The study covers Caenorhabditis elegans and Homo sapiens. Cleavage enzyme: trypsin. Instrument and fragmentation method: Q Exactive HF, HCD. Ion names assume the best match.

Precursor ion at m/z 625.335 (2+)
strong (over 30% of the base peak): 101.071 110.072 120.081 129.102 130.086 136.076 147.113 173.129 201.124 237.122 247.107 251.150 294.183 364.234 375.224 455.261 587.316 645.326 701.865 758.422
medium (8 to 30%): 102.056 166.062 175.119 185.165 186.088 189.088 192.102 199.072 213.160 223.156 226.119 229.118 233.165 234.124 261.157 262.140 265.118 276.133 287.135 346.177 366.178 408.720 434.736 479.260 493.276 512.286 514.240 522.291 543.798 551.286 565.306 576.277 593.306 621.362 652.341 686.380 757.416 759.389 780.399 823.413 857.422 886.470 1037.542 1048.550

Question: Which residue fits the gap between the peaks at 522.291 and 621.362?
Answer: The interval measures 99.071 and matches valine (V), residue mass 99.068.

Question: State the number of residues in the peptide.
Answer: Residues: 10.

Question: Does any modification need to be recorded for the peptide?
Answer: None.

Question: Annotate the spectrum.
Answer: 147.113: y1 | 294.183: y2 | 522.291: y4 | 621.362: y5 | 758.422: y6 | 886.470: y7 | 493.276: y8++ | 543.798: y9++ | 265.118: b2 | 857.422: b7 | 129.102: y1-H2O | 130.086: y1-NH3 | 434.736: y7-H2O++ | 247.107: b2-H2O | 346.177: b3-H2O | 237.122: a2 | 366.178: HVE internal | 101.071: imm Q | 102.056: imm E | 110.072: imm H | 120.081: imm F | 136.076: imm Y

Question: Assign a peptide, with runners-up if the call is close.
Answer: YTVQHVEVFK
ID confidence: almost certain
Lower-ranked matches: -

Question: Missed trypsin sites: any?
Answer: The peptide contains none.